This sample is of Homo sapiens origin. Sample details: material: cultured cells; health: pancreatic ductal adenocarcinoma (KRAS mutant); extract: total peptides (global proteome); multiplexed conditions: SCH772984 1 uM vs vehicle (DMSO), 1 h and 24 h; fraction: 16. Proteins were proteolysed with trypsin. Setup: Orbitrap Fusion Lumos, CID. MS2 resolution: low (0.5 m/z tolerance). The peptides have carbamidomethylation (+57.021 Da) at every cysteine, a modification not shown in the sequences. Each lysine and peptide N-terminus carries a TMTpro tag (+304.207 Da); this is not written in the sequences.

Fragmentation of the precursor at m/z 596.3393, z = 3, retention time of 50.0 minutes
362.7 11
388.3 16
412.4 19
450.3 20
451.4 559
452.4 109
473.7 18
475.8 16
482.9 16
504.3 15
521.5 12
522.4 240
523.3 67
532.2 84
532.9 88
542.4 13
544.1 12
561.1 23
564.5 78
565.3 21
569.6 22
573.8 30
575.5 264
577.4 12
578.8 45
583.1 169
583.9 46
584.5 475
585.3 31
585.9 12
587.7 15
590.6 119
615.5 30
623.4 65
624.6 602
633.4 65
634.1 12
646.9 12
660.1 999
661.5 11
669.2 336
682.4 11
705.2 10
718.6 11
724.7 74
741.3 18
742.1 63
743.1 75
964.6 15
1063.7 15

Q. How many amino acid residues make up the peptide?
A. Number of residues: 11.

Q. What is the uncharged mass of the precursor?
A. The neutral mass is 1785.996 Da, from (m/z − 1.00728) × 3.

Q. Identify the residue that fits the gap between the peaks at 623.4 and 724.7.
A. The separation is 101.3, consistent with threonine (T) at residue mass 101.0.

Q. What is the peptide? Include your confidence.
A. SNLDTEVTTAK - almost certain

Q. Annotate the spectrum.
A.
- 451.4: y(1)
- 452.4: y(1) M+1
- 522.4: y(2)
- 532.2: b(7)^2
- 573.8: b(8)-H2O^2
- 583.1: b(8)^2
- 584.5: y(8)^2
- 590.6: precursor-H2O^3
- 623.4: y(3)
- 624.6: b(9)-H2O^2
- 633.4: b(9)^2
- 660.1: b(10)-H2O^2
- 669.2: b(10)^2
- 724.7: y(4)

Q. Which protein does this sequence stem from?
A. Dual E2 ubiquitin-conjugating enzyme/E3 ubiquitin-protein ligase BIRC6 (BIRC6, Q9NR09), residues 2301 to 2311.

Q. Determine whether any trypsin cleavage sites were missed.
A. No missed sites.

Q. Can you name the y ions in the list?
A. y1, y2, y3, y4 and y8.